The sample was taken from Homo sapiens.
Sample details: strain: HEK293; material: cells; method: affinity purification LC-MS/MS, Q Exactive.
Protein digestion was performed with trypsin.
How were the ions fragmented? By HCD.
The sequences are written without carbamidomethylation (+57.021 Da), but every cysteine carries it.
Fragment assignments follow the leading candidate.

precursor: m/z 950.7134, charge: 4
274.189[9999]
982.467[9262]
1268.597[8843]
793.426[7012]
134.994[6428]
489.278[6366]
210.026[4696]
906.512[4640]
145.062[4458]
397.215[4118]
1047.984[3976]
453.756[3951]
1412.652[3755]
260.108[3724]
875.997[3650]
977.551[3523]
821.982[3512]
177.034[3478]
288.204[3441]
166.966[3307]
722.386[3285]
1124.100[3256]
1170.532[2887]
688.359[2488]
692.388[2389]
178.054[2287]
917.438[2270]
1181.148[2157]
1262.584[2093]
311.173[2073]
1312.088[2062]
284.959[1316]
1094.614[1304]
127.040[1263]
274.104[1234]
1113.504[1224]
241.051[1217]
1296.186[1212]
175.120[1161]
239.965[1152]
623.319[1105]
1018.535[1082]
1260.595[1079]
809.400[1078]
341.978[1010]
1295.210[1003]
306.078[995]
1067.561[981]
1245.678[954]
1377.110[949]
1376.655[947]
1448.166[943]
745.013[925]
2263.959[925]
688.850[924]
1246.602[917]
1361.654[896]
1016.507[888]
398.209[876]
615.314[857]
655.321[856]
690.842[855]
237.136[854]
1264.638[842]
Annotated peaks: 175.120 -> y1, 274.189 -> y2, 692.388 -> y5, 690.842 -> y11^2+, 982.467 -> y16^2+, 1047.984 -> y17^2+, 1113.504 -> y18^2+, 1170.532 -> y19^2+, 1268.597 -> y21^2+, 1312.088 -> y22^2+, 237.136 -> b2, 623.319 -> b6, 722.386 -> b7, 793.426 -> b8, 397.215 -> b8^2+, 906.512 -> b9, 453.756 -> b9^2+, 977.551 -> b10, 489.278 -> b10^2+, 274.104 -> internal DSA, 311.173 -> internal PVN, 398.209 -> internal SPVN
Suggested sequence: VHLDSAVALAAESPVNMMPWQGDTNNMIDRFDVR
Assignment confidence: highly likely
Matched intensity: 50%
Bonds covered: 16 of 33
Protein's organism: Homo sapiens
Measured neutral mass: 3798.824 Da
Order taken from the database: V1-H2, L3-A6, A11-E12, P14-V15, P19-D23, T24-D29, R30-D32